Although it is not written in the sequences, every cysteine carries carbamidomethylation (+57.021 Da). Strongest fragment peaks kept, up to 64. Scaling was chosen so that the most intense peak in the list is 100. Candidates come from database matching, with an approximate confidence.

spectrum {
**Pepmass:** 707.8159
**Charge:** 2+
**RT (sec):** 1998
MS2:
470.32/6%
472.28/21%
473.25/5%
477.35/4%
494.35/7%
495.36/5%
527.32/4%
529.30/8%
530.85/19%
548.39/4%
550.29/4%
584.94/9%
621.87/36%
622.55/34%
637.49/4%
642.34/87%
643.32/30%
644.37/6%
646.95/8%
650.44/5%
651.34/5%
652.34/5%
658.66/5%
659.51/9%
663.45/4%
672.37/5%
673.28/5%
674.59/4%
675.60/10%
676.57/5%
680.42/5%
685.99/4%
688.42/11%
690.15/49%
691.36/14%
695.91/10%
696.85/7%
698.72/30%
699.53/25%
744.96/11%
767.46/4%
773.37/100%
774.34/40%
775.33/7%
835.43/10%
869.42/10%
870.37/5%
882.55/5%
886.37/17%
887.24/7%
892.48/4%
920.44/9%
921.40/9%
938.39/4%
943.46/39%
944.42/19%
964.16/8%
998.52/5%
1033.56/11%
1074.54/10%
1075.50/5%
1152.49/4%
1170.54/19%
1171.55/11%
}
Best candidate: GDPAMGLPADDEAR
Conf.: probable, 90%
Alternatives: n/a
Modified residues: none | Monoisotopic mass: 1413.6194 Da | Explained intensity: 50% | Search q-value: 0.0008 | Protein: Alanine--tRNA ligase (CHLRE_02g143200v5, A0A2K3E3Y9) | Organism: Chlamydomonas reinhardtii | Precursor neutral mass: 1413.617 Da | Order not fixed by the main ion series: G1-D2, P3-A4, P8-R14
Fragment matches:
773.37	y7
886.37	y8
943.46	y9
1074.54	y10
621.87	y12++
529.30	b6
642.34	b7
869.42	y8-NH3
698.72	precursor-H2O++
643.32	b7 iso1
774.34	y7 iso1
870.37	y8-NH3 iso1
887.24	y8 iso1
944.42	y9 iso1
1075.50	y10 iso1

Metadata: In terms of species, the sample is from Chlamydomonas reinhardtii. The sample: run type: fraction series; material: whole cells; fraction: 50. Proteolysis was carried out with trypsin. The spectra were recorded with CID fragmentation. MS2 resolution: low (0.5 m/z tolerance).